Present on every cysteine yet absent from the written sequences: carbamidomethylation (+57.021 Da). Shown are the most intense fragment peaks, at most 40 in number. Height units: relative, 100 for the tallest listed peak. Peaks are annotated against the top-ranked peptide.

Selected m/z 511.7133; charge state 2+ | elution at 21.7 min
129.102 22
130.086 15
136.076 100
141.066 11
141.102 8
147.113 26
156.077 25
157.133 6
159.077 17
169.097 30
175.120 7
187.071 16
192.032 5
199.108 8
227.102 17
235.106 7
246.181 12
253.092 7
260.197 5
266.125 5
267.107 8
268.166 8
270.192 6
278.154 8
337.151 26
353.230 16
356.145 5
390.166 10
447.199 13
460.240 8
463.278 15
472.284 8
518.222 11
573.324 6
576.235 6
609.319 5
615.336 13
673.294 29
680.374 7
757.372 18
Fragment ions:
ion	m/z
y1 +H	156.077
y3 +YQ	447.199
y5 +PE	673.294
y5++	337.151
b2 +GE	187.071
b5 +YPE	576.235
y2-H2O	266.125
y2-NH3	267.107
a2	159.077
int PE-CO	199.108
int PE	227.102
int EYP	390.166
int PEYQ	518.222
Imm-Y	136.076
Top hit: GEYPEYQH
Probability correct: 95%
Modified residues: none; Formula: C46H59N11O16; Error: -2.0 ppm; Bonds covered: 4 of 7; Source protein: Gamma-crystallin S (CRYGS, P06504); Organism: Bos taurus; Measured neutral mass: 1021.412 Da; Order not fixed by the main ion series: G1-E2, P4-E5, Y6-Q7

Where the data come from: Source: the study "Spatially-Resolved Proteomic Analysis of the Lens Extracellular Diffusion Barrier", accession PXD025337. The sample was taken from Bos taurus. Conditions of this sample: material: lens cortex (laser capture microdissected). Digestion of the proteins employed trypsin. Measured on Q Exactive Plus (HCD).